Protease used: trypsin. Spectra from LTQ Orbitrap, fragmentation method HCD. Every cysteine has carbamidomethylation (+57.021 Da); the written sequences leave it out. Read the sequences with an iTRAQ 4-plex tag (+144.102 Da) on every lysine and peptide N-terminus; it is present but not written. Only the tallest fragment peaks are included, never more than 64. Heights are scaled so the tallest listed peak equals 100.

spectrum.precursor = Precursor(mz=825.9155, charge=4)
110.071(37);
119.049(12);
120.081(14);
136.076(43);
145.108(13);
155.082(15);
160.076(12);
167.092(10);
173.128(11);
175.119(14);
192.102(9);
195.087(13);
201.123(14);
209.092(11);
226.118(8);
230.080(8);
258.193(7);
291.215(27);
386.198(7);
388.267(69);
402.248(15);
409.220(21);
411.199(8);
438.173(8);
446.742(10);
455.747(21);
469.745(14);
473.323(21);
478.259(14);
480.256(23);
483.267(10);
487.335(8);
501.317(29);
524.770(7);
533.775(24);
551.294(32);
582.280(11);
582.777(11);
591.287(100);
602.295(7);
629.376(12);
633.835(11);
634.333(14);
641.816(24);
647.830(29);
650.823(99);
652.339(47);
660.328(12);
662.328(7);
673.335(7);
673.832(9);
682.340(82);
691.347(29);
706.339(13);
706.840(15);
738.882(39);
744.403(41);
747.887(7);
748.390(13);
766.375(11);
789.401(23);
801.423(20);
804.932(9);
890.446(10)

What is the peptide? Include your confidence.
LSGVQDGHQDISLLYTEPGAGQTHTAASFR 0.99

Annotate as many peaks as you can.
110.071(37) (imm(H));
119.049(12) (none);
120.081(14) (imm(F));
136.076(43) (imm(Y));
145.108(13) (tag ion);
155.082(15) (internal PG);
160.076(12) (none);
167.092(10) (internal GH-CO);
173.128(11) (internal IS-CO);
175.119(14) (y1);
192.102(9) (none);
195.087(13) (internal GH);
201.123(14) (internal IS);
209.092(11) (none);
226.118(8) (internal PGA);
230.080(8) (none);
258.193(7) (b1);
291.215(27) (none);
386.198(7) (y7-H2O++);
388.267(69) (none);
402.248(15) (b3);
409.220(21) (y3);
411.199(8) (internal THTA);
438.173(8) (internal QDGH);
446.742(10) (none);
455.747(21) (none);
469.745(14) (b8++);
473.323(21) (a4);
478.259(14) (none);
480.256(23) (y4);
483.267(10) (none);
487.335(8) (none);
501.317(29) (b4);
524.770(7) (b9-H2O++);
533.775(24) (b9++);
551.294(32) (y5);
582.280(11) (b10-H2O++);
582.777(11) (b10-NH3++);
591.287(100) (b10++);
602.295(7) (y12++);
629.376(12) (b5);
633.835(11) (none);
634.333(14) (y6-H2O);
641.816(24) (y13-H2O++);
647.830(29) (b11++);
650.823(99) (y13++);
652.339(47) (y6);
660.328(12) (none);
662.328(7) (none);
673.335(7) (none);
673.832(9) (none);
682.340(82) (b12-H2O++);
691.347(29) (b12++);
706.339(13) (y14-H2O++);
706.840(15) (y14-H2O++ M+1);
738.882(39) (b13-H2O++);
744.403(41) (b6);
747.887(7) (b13++);
748.390(13) (none);
766.375(11) (none);
789.401(23) (y7);
801.423(20) (b7);
804.932(9) (none);
890.446(10) (y8)

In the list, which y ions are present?
y1, y3, y4, y5, y6, y7, y8, y12 and y13.

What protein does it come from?
Collagen alpha-1(XVIII) chain (COL18A1, P39060), residues 540 to 569.

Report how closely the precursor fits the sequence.
Compared with the calculated m/z (825.9146), the error amounts to +1.1 ppm.